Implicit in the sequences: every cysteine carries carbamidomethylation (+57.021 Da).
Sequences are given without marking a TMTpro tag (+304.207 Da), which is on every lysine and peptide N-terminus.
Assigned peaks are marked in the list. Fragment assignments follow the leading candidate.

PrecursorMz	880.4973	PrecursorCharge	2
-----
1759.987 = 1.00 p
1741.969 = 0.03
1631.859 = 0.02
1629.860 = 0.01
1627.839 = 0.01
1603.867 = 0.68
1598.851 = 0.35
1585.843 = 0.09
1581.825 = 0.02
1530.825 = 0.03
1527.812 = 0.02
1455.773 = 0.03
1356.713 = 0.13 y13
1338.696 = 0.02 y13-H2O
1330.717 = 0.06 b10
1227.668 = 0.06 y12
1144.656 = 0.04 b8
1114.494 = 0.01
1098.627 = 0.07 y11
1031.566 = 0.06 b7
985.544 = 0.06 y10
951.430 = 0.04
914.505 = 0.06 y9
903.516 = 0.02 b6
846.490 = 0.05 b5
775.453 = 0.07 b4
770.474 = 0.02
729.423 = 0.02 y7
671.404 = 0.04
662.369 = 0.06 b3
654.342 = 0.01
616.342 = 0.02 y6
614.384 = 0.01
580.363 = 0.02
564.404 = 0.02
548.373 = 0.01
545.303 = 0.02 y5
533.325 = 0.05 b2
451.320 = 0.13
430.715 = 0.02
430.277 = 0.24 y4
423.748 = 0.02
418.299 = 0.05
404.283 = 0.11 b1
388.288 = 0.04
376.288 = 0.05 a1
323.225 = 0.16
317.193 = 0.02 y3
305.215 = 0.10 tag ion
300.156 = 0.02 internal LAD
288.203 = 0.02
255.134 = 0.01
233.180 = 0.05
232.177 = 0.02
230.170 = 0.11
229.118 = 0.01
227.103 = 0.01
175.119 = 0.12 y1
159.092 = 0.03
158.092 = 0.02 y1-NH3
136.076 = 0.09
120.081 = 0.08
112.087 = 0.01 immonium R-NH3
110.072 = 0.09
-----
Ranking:
1. VEQ(+0.98)LAGQLADLAAR (0.99)
Formula: C70[13C]7H131N19[15N]2O25
Mass error: -0.0 ppm
Intensity explained: 51%
Cleavages seen: 12 of 13
From protein: Vinculin (VCL, A0A9F2N7E9)
Location: 548-561

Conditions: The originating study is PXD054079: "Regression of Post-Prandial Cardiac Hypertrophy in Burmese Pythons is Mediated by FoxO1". This one is from Python bivittatus. Digestion: trypsin. Acquired on Q Exactive HF-X. Where isotope peaks gave a fragment's charge, it was converted to its singly charged m/z.